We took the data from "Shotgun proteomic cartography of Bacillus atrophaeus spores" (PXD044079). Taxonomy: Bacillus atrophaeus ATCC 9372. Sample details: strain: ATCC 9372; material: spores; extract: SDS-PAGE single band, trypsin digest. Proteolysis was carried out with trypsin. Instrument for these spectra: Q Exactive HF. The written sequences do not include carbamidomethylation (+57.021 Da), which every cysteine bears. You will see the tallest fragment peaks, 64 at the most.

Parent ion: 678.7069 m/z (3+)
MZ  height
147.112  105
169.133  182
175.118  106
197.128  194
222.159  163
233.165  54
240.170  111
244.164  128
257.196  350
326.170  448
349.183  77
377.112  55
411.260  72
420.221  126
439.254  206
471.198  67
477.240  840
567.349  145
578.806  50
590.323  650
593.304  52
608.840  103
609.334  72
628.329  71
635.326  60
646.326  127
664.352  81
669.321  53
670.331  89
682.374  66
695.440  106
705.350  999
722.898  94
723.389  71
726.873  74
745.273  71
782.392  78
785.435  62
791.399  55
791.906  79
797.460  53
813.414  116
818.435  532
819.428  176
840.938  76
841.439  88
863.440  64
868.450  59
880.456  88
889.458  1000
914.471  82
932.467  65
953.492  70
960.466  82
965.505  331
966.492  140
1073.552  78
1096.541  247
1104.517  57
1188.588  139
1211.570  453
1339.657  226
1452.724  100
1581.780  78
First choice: KKPVEIKDMFIDIGASSR
Conf.: 0.99
Molecular formula: C90H152N24O27S
Calculated monoisotopic mass: 2033.0979 Da
Explained intensity: 78%
Backbone bonds with an ion: 16 of 17
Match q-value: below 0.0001
Neutral mass: 2033.099 Da
Stretches of unproven order: none
Interpreted peaks: y16++ = 889.458; y7 = 705.350; y5 = 477.240; y6 = 590.323; y8 = 818.435; y11 = 1211.570; internal-PVE = 326.170; b2 = 257.196; y9 = 965.505; y10 = 1096.541; y12 = 1339.657; internal-PVEI = 439.254; internal-PV = 197.128; internal-PV-CO = 169.133; internal-PVEIK = 567.349; y4 = 420.221; b2-NH3 = 240.170; y1 = 175.118; b6 = 695.440; b10++ = 608.840; y13 = 1452.724; b12++ = 722.898; y12++ = 670.331; y15++ 13C = 841.439; y16-H2O++ = 880.456; y14++ 13C = 791.906; y14 = 1581.780; y14-H2O++ = 782.392; y3 = 349.183; y15++ = 840.938; y13++ = 726.873; y17++ = 953.492; internal-PVEIKD = 682.374; y14++ = 791.399; y16+++ = 593.304